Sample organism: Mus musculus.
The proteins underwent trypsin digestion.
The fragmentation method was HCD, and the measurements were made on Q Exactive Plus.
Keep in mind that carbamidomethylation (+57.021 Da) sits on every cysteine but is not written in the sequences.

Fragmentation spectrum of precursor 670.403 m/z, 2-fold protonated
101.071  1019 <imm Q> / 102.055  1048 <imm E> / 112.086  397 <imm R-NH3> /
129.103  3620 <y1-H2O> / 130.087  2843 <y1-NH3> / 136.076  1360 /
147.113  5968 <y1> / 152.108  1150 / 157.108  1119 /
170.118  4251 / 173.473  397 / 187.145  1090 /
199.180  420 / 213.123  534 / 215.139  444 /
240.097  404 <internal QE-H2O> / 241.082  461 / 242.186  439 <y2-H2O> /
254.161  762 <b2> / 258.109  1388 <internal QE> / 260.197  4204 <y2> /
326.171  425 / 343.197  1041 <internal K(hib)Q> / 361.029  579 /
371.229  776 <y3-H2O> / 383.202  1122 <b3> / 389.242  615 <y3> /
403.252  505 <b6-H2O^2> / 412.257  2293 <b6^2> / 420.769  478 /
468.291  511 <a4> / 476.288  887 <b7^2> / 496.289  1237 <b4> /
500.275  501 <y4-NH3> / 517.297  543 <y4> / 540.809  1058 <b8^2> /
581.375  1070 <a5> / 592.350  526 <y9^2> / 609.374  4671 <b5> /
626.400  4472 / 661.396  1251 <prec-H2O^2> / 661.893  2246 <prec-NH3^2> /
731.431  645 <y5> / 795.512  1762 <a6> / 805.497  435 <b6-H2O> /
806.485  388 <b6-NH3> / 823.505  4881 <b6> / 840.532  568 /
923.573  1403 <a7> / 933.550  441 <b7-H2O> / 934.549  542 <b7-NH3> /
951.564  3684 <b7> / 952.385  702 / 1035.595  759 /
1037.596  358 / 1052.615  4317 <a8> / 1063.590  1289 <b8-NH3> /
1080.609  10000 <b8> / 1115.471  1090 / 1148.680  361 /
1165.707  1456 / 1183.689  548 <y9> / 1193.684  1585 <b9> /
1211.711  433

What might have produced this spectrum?
1) RPEILK(hib)QEIK [0.90]

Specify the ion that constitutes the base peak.
The peak at m/z 1080.609 comes from b8, that is, the first 8 residues (RPEILKQE), charge 1+.

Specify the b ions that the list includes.
b2, b3, b4, b5, b6, b7, b8 and b9.